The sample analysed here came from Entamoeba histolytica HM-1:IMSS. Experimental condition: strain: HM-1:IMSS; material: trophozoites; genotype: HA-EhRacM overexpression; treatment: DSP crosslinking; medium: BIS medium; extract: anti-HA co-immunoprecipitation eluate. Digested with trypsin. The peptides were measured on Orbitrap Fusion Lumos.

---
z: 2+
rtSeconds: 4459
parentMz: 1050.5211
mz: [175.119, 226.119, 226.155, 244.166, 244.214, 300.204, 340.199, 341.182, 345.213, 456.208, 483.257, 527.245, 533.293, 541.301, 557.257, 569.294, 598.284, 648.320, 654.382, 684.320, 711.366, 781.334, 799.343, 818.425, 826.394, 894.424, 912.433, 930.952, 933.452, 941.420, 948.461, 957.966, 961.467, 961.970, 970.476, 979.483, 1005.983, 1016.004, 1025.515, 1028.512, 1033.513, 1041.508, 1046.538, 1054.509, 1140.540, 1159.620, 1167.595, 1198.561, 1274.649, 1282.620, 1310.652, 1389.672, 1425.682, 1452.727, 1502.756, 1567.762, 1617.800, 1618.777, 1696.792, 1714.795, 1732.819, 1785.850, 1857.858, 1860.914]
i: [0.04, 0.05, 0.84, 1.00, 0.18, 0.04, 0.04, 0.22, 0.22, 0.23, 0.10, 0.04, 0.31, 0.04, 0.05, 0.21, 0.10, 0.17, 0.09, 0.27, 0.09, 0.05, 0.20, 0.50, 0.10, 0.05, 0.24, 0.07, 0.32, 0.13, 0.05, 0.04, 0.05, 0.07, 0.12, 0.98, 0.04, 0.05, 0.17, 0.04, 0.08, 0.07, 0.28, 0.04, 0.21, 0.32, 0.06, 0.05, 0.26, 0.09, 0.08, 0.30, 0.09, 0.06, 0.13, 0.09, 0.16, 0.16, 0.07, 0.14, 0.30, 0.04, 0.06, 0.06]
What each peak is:
244.166 → y2+ +PK
345.213 → y3+ +T
533.293 → y5+ +ST
648.320 → y6+ +D
818.425 → y8+ +GI
933.452 → y9+ +D
1046.538 → y10+ +L
1159.620 → y11+ +L
1274.649 → y12+ +D
1389.672 → y13+ +D
1502.756 → y14+ +L
1617.800 → y15+ +D
1732.819 → y16+ +D
1860.914 → y17+ +K
930.952 → y17++
979.483 → y18++ +P
483.257 → b5+
598.284 → b6+ +D
711.366 → b7+ +L
826.394 → b8+ +D
941.420 → b9+ +D
1054.509 → b10+ +L
1167.595 → b11+ +L
1282.620 → b12+ +D
1452.727 → b14+ +GI
1567.762 → b15+ +D
226.155 → y2-H2O+
1714.795 → y16-H2O+
970.476 → y18-H2O++
1041.508 → p-H2O++
341.182 → int(PKD)
456.208 → int(PKDD)
569.294 → int(PKDDL)
684.320 → int(PKDDLD)
Interpretation: AAPKDDLDDLLDGIDSTTPK
Certainty: 99%
Theoretical neutral mass: 2099.0270 Da
Precursor mass error: +0.3 ppm
Matched intensity: 77%
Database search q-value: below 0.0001
From protein: LIM zinc finger domain containing protein (EHI_022960, C4LUK9)
Location: 195-214